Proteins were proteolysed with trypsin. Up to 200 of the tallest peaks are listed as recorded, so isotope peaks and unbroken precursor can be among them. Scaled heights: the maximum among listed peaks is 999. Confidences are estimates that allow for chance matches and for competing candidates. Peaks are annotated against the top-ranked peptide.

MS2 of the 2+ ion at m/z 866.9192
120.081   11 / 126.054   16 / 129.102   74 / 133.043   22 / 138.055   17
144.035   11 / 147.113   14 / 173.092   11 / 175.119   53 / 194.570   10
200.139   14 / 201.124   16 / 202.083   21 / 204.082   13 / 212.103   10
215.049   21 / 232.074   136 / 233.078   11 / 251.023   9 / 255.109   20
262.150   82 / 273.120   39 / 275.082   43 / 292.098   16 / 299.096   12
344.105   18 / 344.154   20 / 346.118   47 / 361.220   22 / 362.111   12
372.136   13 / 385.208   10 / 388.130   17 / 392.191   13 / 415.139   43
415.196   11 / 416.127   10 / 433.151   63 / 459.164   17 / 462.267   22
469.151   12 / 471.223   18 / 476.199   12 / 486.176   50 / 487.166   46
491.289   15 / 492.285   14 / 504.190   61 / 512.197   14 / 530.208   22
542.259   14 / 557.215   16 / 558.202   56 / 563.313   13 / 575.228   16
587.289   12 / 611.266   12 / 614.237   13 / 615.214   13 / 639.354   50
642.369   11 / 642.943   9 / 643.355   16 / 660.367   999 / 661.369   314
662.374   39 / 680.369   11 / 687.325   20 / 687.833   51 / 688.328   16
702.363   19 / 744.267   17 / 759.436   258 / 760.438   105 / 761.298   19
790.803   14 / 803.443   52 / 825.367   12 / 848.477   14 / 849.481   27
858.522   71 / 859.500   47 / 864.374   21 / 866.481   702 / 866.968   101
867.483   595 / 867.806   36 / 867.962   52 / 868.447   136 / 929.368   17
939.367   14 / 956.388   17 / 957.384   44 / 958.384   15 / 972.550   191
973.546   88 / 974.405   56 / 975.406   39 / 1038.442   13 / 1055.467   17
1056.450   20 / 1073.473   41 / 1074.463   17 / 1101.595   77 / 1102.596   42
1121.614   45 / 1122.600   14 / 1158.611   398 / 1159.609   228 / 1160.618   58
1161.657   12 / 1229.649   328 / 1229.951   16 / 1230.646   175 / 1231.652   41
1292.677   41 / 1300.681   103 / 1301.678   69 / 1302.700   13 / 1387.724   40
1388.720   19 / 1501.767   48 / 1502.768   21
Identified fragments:
175.119  y1 +R
262.150  y2 +S
361.220  y3 +V
462.267  y4 +T
563.313  y5 +T
660.367  y6 +P
759.436  y7 +V
858.522  y8 +V
972.550  y9 +N
1101.595  y10 +E
1158.611  y11 +G
1229.649  y12 +A
1300.681  y13 +A
1387.724  y14 +S
1501.767  y15 +N
232.074  b2 +AC(cam)
346.118  b3 +N
433.151  b4 +S
504.190  b5 +A
575.228  b6 +A
761.298  b8 +GE
974.405  b10 +NV
1073.473  b11 +V
642.369  y6-18
415.139  b4-18
416.127  b4-17
486.176  b5-18
487.166  b5-17
557.215  b6-18
558.202  b6-17
614.237  b7-18
615.214  b7-17
744.267  b8-17
956.388  b10-18
957.384  b10-17
1055.467  b11-18
1056.450  b11-17
204.082  a2
201.124  int. TV
202.083  int. NS
255.109  int. NSA-18
273.120  int. NSA
275.082  int. C(cam)N
344.105  int. C(cam)NS-18
362.111  int. C(cam)NS
133.043  imm(C(cam))
233.078  b2 M+1
661.369  y6 M+1
662.374  y6 M+2
760.438  y7 M+1
958.384  b10-17 M+1
973.546  y9 M+1
975.406  b10 M+1
1102.596  y10 M+1
1159.609  y11 M+1
1160.618  y11 M+2
1230.646  y12 M+1
1231.652  y12 M+2
1301.678  y13 M+1
1388.720  y14 M+1
1502.768  y15 M+1
Assignment: AC(cam)NSAAGENVVPTTVSR
Conf.: firm, 99%
Chemical formula: C69H117N23O27S | Precursor error: +1.6 ppm | Intensity explained: 65% | Bond coverage: 15 of 16 | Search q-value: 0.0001 | Neutral mass: 1731.824 Da | Residues whose order the peaks leave open: A1-C2